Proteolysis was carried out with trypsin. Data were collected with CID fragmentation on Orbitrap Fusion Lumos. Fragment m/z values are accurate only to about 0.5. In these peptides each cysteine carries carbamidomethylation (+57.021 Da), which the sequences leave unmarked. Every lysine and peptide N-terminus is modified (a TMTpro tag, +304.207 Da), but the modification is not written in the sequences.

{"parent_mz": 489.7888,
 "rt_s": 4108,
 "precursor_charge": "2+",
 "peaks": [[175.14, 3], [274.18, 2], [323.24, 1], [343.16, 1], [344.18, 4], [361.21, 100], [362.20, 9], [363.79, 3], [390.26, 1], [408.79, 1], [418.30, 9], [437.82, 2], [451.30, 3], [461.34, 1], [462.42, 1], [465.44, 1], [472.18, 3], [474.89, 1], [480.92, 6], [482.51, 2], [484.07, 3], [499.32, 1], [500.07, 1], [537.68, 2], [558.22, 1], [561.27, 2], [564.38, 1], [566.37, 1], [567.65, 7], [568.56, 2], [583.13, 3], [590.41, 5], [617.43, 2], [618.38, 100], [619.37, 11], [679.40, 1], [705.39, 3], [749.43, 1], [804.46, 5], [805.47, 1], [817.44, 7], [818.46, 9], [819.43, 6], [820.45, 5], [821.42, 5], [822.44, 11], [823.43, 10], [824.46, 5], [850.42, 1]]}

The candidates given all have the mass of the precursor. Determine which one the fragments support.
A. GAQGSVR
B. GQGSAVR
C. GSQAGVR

Candidate A. Totals of matched b and y ions: 9 for A, 6 for B and 6 for C.

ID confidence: 85%
Annotated peaks: 175.14 (y_1) | 274.18 (y_2) | 344.18 (y_3-NH3) | 361.21 (y_3) | 362.20 (b_1) | 418.30 (y_4) | 480.92 (precursor-H2O++) | 590.41 (a_4) | 618.38 (b_4) | 619.37 (b_4 isotope) | 705.39 (b_5) | 804.46 (b_6) | 805.47 (b_6 isotope)